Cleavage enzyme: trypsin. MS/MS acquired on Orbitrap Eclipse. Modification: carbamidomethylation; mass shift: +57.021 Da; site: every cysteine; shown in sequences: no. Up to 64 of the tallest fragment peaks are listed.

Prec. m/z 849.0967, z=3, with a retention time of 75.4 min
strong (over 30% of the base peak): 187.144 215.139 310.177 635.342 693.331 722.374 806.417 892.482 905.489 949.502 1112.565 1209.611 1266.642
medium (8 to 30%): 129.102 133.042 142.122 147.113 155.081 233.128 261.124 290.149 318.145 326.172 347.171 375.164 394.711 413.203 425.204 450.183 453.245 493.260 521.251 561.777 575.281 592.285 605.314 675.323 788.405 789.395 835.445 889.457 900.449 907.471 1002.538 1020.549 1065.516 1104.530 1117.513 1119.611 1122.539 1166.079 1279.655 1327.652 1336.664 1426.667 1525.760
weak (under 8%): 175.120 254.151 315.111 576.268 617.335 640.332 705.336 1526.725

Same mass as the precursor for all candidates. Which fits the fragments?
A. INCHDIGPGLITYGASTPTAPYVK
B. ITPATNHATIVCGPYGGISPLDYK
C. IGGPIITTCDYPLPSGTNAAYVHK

B, peptide ITPATNHATIVCGPYGGISPLDYK. Compare the matched b and y ions: 1 for A, 21 for B and 2 for C.

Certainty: 0.99
Peak labels:
129.102  y1-H2O
133.042  immonium C(cam)
147.113  y1
155.081  GP internal
187.144  a2
215.139  b2
233.128  PY-CO internal
261.124  PY internal
310.177  y2
315.111  CGP internal
318.145  GPY internal
326.172  PLD internal
375.164  GPYG internal
394.711  b8-H2O²⁺
413.203  SPLD internal
425.204  y3
521.251  PATNH internal
575.281  PYGGIS internal
592.285  PATNHA internal
605.314  y11²⁺
617.335  y5-H2O
635.342  y5
640.332  b12²⁺
722.374  y6
788.405  b8-H2O
789.395  b8-NH3
806.417  b8
889.457  b9-H2O
892.482  y8
907.471  b9
949.502  y9
1002.538  b10-H2O
1020.549  b10
1112.565  y10
1119.611  b11
1166.079  y22²⁺
1209.611  y11
1266.642  y12
1279.655  b12
1336.664  b13
1426.667  y13